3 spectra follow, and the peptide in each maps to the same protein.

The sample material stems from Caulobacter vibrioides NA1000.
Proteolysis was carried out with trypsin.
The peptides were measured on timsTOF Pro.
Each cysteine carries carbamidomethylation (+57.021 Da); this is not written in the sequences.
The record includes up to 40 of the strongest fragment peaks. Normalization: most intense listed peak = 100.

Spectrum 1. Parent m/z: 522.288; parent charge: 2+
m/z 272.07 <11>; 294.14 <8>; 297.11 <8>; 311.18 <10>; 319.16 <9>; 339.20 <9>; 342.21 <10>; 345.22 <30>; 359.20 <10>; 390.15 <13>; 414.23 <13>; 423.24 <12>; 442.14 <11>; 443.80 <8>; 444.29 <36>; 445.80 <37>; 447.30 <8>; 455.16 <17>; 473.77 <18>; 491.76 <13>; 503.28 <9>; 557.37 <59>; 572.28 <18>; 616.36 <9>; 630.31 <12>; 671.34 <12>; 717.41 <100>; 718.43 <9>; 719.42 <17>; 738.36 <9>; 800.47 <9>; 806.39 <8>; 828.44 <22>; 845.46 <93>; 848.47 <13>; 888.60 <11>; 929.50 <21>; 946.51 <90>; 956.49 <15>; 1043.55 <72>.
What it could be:
#1 PTQCLVGLR (prob. 99%)
Fragment matches: y6 717.41, y7 845.46, y8 946.51, y5 557.37, y4 444.29, y3 345.22, y7-NH3 828.44, y8-NH3 929.50, y8 2+ 473.77, int TQC 390.15, y7 2+ 423.24, b7-H2O 738.36

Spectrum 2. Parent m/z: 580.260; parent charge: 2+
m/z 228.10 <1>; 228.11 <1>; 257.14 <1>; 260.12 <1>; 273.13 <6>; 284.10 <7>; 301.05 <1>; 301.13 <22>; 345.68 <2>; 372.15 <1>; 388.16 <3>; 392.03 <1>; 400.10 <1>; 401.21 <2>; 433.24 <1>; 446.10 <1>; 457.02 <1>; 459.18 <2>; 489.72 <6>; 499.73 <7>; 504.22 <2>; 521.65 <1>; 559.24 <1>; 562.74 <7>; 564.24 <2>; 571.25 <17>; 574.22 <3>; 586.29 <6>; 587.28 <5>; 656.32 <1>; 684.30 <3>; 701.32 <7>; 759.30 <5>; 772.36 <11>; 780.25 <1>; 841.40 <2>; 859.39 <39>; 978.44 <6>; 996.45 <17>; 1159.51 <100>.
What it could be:
#1 YHSAN[Deamidated]GQPER (prob. 98%)
Fragment matches: precursor 1159.51, y8 859.39, b2 301.13, precursor-H2O 2+ 571.25, y9 996.45, y7 772.36, y6 701.32, a2 273.13, y9-H2O 978.44, y9-H2O 2+ 489.72, y5 586.29, b7 759.30, b3 388.16, y6-NH3 684.30, b5 574.22, y3 401.21, int AN[Deamidated]GQ 372.15

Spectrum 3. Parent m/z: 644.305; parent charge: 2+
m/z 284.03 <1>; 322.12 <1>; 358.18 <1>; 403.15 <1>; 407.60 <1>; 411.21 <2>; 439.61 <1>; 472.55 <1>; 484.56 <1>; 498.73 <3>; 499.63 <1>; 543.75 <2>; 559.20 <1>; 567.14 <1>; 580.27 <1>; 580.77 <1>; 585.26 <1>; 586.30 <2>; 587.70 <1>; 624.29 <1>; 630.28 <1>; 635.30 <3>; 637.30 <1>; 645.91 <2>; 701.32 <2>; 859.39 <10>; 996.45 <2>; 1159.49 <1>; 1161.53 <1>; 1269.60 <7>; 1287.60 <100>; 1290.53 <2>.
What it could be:
#1 KYHSAN[Deamidated]GQPER (prob. 98%)
Fragment matches: precursor 1287.60, y8 859.39, y9 2+ 498.73, precursor-H2O 2+ 635.30, y6 701.32, b3-H2O 411.21, y5 586.30, y9 996.45, y10 2+ isotope 580.77, y10 2+ 580.27

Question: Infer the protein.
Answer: Acetylornithine aminotransferase 2 (argD2, Q9A652).

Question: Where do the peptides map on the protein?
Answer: KYHSANGQPER (118-128), YHSANGQPER (119-128), PTQCLVGLR (203-211).

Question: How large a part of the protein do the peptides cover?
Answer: Coverage = 20/405 residues = 5%.